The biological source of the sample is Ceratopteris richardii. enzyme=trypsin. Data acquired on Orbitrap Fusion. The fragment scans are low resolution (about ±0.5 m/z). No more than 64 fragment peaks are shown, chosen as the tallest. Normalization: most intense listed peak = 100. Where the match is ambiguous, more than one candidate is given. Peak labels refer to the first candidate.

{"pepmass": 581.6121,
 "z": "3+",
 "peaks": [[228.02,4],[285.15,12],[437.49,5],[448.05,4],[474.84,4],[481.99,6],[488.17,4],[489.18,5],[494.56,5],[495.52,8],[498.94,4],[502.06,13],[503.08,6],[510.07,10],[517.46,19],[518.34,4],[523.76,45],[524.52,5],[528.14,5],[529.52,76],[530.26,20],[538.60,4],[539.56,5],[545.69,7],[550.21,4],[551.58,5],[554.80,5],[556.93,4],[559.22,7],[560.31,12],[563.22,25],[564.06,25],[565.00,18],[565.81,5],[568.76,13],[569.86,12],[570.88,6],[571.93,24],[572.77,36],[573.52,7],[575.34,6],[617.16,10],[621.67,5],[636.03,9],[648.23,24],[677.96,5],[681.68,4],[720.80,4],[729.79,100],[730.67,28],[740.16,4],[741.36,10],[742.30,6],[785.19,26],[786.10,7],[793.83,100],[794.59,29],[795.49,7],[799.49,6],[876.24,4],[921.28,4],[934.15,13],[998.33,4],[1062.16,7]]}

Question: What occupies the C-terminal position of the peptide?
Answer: Lysine, symbol K.

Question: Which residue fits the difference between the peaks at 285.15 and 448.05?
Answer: The peaks are 162.90 apart, matching tyrosine (Y) with residue mass 163.06.

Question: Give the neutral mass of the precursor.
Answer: The calculation (m/z − 1.00728) × 3 returns 1741.814 Da.

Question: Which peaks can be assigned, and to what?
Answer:
y5 617.16
y10^2+ 648.23
y11^2+ +Y 729.79
y12^2+ +Q 793.83
y12^3+ 529.52
b3 +GVQ 285.15
b4 +Y 448.05
b6 +EY 740.16
b9^2+ +KEE 564.06
b5-H2O 559.22
y4 or y8^2+ 502.06
y12-NH3^2+ or y12-H2O^2+ 785.19

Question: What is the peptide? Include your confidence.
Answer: GVQYEYKEEDLQNK [confident]

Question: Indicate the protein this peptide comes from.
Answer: glutathione transferase (KP509_20G007300, A0A8T2SDD8), residues 28 to 41.

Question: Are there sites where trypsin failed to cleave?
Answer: 1: after K7.

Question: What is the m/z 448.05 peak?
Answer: m/z 448.05 corresponds to b4, i.e. the first 4 residues (GVQY), charge 1+.

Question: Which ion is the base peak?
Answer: That peak, m/z 793.83, is y12^2+: the last 12 residues (QYEYKEEDLQNK), charge 2+.